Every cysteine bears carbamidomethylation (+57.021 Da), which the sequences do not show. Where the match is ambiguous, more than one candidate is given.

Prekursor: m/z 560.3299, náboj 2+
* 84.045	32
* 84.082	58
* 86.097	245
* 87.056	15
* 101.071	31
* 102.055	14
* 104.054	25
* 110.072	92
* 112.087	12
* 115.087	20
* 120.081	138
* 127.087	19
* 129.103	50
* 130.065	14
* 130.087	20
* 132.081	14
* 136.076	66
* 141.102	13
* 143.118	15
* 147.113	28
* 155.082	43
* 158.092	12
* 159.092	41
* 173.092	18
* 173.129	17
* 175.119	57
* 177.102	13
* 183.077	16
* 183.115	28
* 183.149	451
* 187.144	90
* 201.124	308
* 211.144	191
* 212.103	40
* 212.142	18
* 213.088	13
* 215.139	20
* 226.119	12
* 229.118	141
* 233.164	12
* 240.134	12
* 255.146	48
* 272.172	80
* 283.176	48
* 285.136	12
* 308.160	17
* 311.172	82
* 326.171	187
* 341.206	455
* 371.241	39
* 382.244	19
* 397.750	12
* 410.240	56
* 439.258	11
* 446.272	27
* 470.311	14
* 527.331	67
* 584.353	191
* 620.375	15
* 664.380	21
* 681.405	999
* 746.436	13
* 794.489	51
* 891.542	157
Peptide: N(deam)LPLPGGVVPR, 99%
Monoisotopic mass: 1118.6448 Da
Matched intensity: 79%
Bond coverage: 9 of 10
Source protein: Galectin-3 (LGALS3, P17931)
Precursor neutral mass: 1118.645 Da
Residues whose order the peaks leave open: N1-L2
Annotated peaks:
* 84.045	32 <?>
* 84.082	58 <?>
* 86.097	245 <Imm-L/I>
* 87.056	15 <?>
* 101.071	31 <?>
* 102.055	14 <?>
* 104.054	25 <?>
* 110.072	92 <?>
* 112.087	12 <Imm-R-NH3>
* 115.087	20 <?>
* 120.081	138 <?>
* 127.087	19 <int(PG-CO)>
* 129.103	50 <?>
* 130.065	14 <?>
* 130.087	20 <?>
* 132.081	14 <?>
* 136.076	66 <?>
* 141.102	13 <?>
* 143.118	15 <?>
* 147.113	28 <?>
* 155.082	43 <int(PG)>
* 158.092	12 <y1-NH3>
* 159.092	41 <?>
* 173.092	18 <?>
* 173.129	17 <?>
* 175.119	57 <y1>
* 177.102	13 <?>
* 183.077	16 <?>
* 183.115	28 <?>
* 183.149	451 <int(LP-CO)>
* 187.144	90 <?>
* 201.124	308 <a2>
* 211.144	191 <int(LP)>
* 212.103	40 <int(PGG)>
* 212.142	18 <?>
* 213.088	13 <?>
* 215.139	20 <?>
* 226.119	12 <?>
* 229.118	141 <b2>
* 233.164	12 <?>
* 240.134	12 <?>
* 255.146	48 <y2-NH3>
* 272.172	80 <y2>
* 283.176	48 <?>
* 285.136	12 <?>
* 308.160	17 <b3-H2O>
* 311.172	82 <int(PGGV)>
* 326.171	187 <b3>
* 341.206	455 <y7²⁺>
* 371.241	39 <y3>
* 382.244	19 <?>
* 397.750	12 <y8²⁺>
* 410.240	56 <int(PGGVV)>
* 439.258	11 <b4>
* 446.272	27 <y9²⁺>
* 470.311	14 <y4>
* 527.331	67 <y5>
* 584.353	191 <y6>
* 620.375	15 <?>
* 664.380	21 <y7-NH3>
* 681.405	999 <y7>
* 746.436	13 <?>
* 794.489	51 <y8>
* 891.542	157 <y9>

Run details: The origin of the sample is Homo sapiens. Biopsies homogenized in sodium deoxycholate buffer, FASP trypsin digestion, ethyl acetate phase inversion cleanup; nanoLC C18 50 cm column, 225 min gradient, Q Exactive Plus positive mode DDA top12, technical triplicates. Recorded for this sample: material: colon mucosa biopsy (sigmoid); clinical group: healthy control; method: nanoLC C18, Q Exactive Plus, positive DDA, label-free. Peptides were fragmented with HCD.